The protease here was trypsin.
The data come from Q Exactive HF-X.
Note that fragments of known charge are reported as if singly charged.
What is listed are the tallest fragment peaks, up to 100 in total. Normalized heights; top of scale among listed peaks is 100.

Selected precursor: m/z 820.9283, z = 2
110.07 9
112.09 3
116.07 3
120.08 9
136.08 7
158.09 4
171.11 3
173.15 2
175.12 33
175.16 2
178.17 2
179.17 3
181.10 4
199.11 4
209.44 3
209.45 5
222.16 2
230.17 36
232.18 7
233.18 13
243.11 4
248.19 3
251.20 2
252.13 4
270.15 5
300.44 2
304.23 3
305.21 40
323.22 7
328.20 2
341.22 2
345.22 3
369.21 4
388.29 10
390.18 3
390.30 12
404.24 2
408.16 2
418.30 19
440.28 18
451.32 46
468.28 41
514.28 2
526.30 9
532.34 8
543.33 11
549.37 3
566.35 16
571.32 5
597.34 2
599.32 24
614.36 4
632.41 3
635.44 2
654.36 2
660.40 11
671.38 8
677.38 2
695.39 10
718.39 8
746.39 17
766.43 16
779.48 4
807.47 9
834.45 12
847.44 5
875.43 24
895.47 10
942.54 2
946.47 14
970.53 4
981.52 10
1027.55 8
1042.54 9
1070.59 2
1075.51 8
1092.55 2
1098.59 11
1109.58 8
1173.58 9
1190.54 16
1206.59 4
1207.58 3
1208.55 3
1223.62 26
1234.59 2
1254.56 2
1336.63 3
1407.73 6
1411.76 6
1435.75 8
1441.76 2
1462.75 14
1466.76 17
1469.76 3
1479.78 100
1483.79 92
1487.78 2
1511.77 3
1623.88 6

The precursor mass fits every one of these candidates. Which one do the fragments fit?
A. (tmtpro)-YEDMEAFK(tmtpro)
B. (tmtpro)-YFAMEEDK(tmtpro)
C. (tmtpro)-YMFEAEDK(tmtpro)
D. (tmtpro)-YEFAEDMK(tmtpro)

C. The number of matched b and y ions is 4 for A, 8 for B, 14 for C and 4 for D.

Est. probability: 99%
Fragment annotation:
120.08: F immonium
136.08: Y immonium
305.21: intact tag
408.16: int MFE
440.28: a1
451.32: y1
468.28: b1
566.35: y2
571.32: a2
599.32: b2
677.38: y3-H2O
695.39: y3
718.39: a3
746.39: b3
766.43: y4
847.44: a4
875.43: b4
895.47: y5
946.47: b5
1042.54: y6
1075.51: b6
1173.58: y7
1190.54: b7